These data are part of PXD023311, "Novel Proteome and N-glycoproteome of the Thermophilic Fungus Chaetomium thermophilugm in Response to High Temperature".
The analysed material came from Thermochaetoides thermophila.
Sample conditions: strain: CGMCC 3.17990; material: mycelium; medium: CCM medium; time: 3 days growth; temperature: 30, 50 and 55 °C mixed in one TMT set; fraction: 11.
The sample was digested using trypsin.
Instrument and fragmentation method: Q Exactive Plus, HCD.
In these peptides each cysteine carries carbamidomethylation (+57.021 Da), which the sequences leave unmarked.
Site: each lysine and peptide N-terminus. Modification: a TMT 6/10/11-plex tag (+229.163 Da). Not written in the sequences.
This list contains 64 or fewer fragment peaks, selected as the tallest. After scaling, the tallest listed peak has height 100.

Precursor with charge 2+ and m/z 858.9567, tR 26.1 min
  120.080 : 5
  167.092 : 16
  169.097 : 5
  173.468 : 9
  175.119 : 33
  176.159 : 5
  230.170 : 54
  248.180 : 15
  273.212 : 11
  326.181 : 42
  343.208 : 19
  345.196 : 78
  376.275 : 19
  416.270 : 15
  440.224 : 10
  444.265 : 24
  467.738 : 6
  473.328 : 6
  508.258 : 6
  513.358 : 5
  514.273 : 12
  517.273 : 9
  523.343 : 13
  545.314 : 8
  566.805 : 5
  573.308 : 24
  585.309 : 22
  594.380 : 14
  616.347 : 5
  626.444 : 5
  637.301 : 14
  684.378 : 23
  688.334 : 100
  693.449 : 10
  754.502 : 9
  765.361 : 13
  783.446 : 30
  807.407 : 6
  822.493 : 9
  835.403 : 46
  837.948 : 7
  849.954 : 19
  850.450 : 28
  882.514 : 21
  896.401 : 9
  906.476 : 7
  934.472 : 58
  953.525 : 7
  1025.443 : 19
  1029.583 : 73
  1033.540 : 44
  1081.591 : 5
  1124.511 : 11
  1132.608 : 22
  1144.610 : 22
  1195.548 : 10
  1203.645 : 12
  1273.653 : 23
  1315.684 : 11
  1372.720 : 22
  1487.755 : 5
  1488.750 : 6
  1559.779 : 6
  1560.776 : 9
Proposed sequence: DVEDFVVVAGNPAR (99%)
Calculated mass: 1715.9045 Da
Mass error: -3.3 ppm
Bond coverage: 11 of 13
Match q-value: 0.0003
Protein: Acetyltransferase-like protein (CTHT_0049340, G0SB91)
Protein positions: 191-204
Observed mass: 1715.899 Da
Fragment assignments: imm(F) (120.080), internal PA (169.097), y1+ (175.119), whole tag (230.170), y3-NH3+ (326.181), y3+ (343.208), b1+ (345.196), a2+ (416.270), y4-NH3+ (440.224), b2+ (444.265), y5+ (514.273), a3+ (545.314), b3+ (573.308), y6+ (585.309), y7+ (684.378), b4+ (688.334), y8+ (783.446), a5+ (807.407), b5+ (835.403), parent-H2O++ (849.954), parent-NH3++ (850.450), y9+ (882.514), a6+ (906.476), b6+ (934.472), y10+ (1029.583), b7+ (1033.540), b8+ (1132.608), y11+ (1144.610), b9+ (1203.645), y12+ (1273.653), y13+ (1372.720)